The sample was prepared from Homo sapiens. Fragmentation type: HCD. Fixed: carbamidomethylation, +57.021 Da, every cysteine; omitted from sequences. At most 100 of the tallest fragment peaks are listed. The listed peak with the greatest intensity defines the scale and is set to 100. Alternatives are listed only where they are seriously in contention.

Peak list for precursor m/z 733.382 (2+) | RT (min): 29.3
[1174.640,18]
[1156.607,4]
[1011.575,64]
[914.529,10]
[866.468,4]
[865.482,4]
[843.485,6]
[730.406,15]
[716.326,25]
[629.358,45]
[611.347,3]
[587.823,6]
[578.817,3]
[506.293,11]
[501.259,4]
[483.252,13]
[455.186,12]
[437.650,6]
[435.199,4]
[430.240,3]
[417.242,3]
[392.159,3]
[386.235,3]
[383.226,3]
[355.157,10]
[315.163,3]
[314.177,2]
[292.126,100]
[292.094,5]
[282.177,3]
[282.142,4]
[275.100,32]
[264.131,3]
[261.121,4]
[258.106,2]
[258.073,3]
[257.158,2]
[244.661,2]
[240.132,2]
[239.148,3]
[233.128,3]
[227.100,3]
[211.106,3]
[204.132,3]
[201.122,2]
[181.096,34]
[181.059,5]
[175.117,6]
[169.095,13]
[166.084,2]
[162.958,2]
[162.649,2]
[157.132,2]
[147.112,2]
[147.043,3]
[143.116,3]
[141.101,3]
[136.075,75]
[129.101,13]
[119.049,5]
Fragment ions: 129.101 (y1-H2O+), 136.075 (immonium Y), 141.101 (internal PA-CO), 147.112 (y1+), 169.095 (internal PA), 227.100 (internal PE), 233.128 (internal YP-CO), 257.158 (internal QK), 258.106 (internal EQ), 261.121 (internal YP), 264.131 (a2+), 275.100 (b2-NH3+), 282.177 (internal PAL), 292.126 (b2+), 355.157 (internal PEQ), 383.226 (internal PALT), 386.235 (y3-NH3+), 455.186 (b3+), 483.252 (internal PEQK), 506.293 (y9++), 578.817 (y10-H2O++), 587.823 (y10++), 611.347 (y5-H2O+), 629.358 (y5+), 730.406 (y6+), 843.485 (y7+), 914.529 (y8+), 1011.575 (y9+), 1174.640 (y10+)
ID: YQYPALTPEQKK
Confidence: very high
Mods: none
Calculated monoisotopic mass: 1464.7613 Da
Backbone bonds with an ion: 7 of 11
Observed mass: 1464.749 Da